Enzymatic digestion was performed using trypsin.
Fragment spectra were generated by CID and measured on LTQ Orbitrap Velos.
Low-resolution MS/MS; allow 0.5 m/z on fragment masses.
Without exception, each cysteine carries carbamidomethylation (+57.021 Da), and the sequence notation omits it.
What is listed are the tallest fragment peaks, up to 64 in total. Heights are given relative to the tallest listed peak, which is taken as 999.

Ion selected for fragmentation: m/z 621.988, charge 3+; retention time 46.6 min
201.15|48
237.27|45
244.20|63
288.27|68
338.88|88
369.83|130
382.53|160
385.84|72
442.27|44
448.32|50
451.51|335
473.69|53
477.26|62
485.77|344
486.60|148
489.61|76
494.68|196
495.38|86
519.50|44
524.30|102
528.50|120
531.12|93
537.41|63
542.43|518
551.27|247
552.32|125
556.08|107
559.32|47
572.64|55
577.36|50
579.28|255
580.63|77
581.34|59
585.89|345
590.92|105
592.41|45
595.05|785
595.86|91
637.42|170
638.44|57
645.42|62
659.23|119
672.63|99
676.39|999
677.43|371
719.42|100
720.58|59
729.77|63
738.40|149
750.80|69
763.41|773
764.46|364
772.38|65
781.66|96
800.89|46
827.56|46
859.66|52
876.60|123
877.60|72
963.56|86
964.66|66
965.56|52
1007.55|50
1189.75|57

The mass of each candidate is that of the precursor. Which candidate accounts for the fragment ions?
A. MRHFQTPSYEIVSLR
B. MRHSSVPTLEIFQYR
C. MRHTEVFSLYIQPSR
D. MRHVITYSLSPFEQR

Candidate D. How many b and y ions match? 5 for A, 5 for B, 11 for C and 18 for D.

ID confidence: 0.99
Peak identities:
mz,ion
288.27,b2
338.88,y5^2
369.83,b6^2
382.53,y6^2
442.27,b7-H2O^2
451.51,b7^2
485.77,b8-H2O^2
494.68,b8^2
524.30,b4
542.43,b9-H2O^2
551.27,b9^2
579.28,y4
585.89,b10-H2O^2
595.05,b10^2
637.42,b5
638.44,b5 M+1
676.39,y5
677.43,y5 M+1
738.40,b6
763.41,y6
764.46,y6 M+1
772.38,b13-H2O^2
781.66,b13^2
876.60,y7
877.60,y7 M+1
963.56,y8
964.66,y8 M+1